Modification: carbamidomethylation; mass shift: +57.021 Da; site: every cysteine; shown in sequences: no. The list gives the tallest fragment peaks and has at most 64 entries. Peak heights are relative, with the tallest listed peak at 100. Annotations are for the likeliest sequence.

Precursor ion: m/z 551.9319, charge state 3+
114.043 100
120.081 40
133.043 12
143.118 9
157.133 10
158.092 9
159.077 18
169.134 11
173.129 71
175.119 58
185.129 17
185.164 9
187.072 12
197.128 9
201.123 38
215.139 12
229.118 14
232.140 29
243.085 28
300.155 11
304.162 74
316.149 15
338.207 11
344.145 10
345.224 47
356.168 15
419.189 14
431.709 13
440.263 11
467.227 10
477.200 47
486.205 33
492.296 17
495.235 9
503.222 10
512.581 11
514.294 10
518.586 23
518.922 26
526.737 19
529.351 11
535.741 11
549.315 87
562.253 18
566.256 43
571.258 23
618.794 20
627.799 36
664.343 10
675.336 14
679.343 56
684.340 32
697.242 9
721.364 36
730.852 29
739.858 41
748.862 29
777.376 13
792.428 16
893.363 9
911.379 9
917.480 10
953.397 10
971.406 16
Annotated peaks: 175.119: y1 +R; 304.162: y2 +E; 419.189: y3 +D; 566.256: y4 +F; 679.343: y5 +L; 792.428: y6 +I; 201.123: b2 +SI; 316.149: b3 +D; 158.092: y1-NH3; 173.129: a2; 300.155: int(LDA); 344.145: int(DLD); 120.081: immonium F; 133.043: immonium C(cam)
Top candidate: SIDLDASCILFDER - near certain, 99%
Calculated mass: 1652.7716 Da
Matched intensity: 31%
Bonds covered: 8 of 13
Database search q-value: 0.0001
Observed mass: 1652.774 Da
Order not shown by the fragments: S1-I2, L4-C8

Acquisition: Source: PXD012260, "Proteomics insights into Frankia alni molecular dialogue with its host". Sample from Frankia alni ACN14a. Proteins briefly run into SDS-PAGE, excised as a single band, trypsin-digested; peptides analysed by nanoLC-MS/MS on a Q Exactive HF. Experimental condition: strain: ACN14a. Protein cleavage by trypsin.